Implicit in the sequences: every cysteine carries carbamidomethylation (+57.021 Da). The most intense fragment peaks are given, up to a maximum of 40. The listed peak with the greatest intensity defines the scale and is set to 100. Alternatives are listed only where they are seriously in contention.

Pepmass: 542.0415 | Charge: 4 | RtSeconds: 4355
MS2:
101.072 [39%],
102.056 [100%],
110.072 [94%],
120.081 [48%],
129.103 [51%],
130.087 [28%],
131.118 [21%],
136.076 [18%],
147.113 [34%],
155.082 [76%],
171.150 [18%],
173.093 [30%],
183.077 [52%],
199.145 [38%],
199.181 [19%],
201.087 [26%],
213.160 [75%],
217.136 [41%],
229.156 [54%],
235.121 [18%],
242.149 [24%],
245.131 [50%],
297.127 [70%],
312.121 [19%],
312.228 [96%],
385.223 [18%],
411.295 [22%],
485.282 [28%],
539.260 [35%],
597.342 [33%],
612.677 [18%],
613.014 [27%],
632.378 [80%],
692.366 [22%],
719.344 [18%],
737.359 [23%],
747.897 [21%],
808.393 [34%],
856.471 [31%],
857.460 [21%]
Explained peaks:
147.113 y1 +K
632.378 y5
385.223 y6++ +H
856.471 y7 +S
485.282 y8++ +L
612.677 y16+++
201.087 b2 +EA
129.103 y1-H2O
130.087 y1-NH3
597.342 y10-NH3++
747.897 y13-NH3++
183.077 b2-H2O
312.121 b3-H2O
539.260 b5-H2O
737.359 b7-H2O
808.393 b8-H2O
102.056 a1
173.093 a2
217.136 internal PF-CO
235.121 internal HP
242.149 internal QL
245.131 internal PF
101.072 immonium Q
110.072 immonium H
120.081 immonium F
613.014 y16+++ iso1
Candidate: EAEARPTAEQLLSHPFIQK 90%
Molecular formula: C96H153N27O30; Calculated monoisotopic mass: 2164.1277 Da; Mass error: +4.3 ppm; Cleavages seen: 7 of 18; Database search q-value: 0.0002; Measured neutral mass: 2164.137 Da; Order not shown by the fragments: E1-A2, A4-L11, P15-Q18

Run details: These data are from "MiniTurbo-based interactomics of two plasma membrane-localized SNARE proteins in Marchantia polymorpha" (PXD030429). Material from Marchantia polymorpha was analysed. The study sets up miniTurbo-based proximity biotin labelling in the liverwort Marchantia polymorpha, using the plasma membrane SNARE proteins MpSYP12A and MpSYP13B as baits. Streptavidin pulldowns are compared with a Myc co-immunoprecipitation approach to identify candidate interactors of each SNARE. Streptavidin or Myc-Trap pulldown, on-bead trypsin digestion, stage-tip desalting; nanoLC C18 (EASY-nLC) coupled to Q Exactive (Plus), DDA Top10/Top15 HCD. The enzyme used for digestion was trypsin. Spectra were acquired by HCD fragmentation; the instrument was Q Exactive.